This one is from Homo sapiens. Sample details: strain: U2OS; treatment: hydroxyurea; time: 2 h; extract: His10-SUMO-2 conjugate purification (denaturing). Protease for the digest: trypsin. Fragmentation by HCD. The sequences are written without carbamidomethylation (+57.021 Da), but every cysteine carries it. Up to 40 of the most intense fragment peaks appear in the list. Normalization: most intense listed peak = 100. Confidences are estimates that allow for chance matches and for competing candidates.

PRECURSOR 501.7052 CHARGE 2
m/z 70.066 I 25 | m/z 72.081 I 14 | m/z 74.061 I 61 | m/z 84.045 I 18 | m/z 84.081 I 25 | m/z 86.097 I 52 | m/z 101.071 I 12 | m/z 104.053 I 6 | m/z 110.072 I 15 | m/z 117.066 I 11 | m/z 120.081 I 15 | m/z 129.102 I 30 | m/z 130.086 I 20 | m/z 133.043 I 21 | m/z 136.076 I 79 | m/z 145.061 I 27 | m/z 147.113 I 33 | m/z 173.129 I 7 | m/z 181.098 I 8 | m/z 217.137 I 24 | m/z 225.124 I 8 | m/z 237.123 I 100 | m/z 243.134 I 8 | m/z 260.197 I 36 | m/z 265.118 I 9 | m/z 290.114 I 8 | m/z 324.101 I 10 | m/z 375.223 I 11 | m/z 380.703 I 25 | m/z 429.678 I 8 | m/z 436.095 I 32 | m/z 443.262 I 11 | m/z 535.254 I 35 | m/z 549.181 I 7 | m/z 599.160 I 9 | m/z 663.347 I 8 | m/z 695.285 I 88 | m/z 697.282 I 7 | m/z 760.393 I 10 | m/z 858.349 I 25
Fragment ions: 695.29: y5, 136.08: immonium Y, 74.06: immonium T, 86.10: immonium L/I, 260.20: y2, 535.25: y4, 147.11: y1, 436.10: internal CCD, 129.10: y1-H2O, 145.06: b1, 858.35: y6, 84.08: immonium K-NH3, 133.04: immonium C(cam), 130.09: y1-NH3, 117.07: a1, 375.22: y3, 324.10: internal YC, 599.16: internal YCCD, 429.68: y6^2, 290.11: b2-H2O, 549.18: internal CCDL
Best hit: (+43.01)-TYCCDLK
Confidence: 99%
Modified residues: carbamylation on the N-terminus
Formula: C40H63N11O15S2
Precursor error: +1.2 ppm
Bonds covered: 6 of 6
Species: Homo sapiens
Neutral mass: 1001.396 Da
Residues the ladder does not order: none